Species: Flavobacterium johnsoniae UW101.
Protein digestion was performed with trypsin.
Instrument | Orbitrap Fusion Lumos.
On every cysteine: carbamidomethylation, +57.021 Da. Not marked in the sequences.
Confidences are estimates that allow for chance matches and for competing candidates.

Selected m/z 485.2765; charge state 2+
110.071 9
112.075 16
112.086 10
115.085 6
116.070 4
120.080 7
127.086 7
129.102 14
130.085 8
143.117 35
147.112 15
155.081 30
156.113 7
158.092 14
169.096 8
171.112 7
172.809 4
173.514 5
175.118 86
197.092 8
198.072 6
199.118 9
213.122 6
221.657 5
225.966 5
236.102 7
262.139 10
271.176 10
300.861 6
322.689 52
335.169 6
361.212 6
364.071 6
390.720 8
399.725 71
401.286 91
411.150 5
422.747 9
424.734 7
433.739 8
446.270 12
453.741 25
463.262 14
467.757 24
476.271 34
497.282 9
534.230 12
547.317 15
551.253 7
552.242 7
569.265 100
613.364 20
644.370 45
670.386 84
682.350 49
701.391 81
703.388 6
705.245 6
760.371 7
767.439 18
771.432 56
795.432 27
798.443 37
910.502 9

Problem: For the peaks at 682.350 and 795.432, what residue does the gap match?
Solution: Between the peaks lies a gap of 113.082, matching leucine or isoleucine (L/I), for which the residue mass is 113.084.

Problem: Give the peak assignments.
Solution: immonium R-17 112.09, internal-GP-28 127.09, internal-GP 155.08, y1-17 158.09, y1 175.12, b1 199.12, y2-17 271.18, y3 401.29, precursor-18^2 476.27, b5-18 551.25, b5-17 552.24, b5 569.27, y5 613.36, y6 670.39, b6 682.35, a7 767.44, y7 771.43, b7 795.43

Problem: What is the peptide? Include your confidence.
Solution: (ac)-RTGPDLLR [strong, 90%]

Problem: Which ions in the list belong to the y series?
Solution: y1, y3, y5, y6 and y7.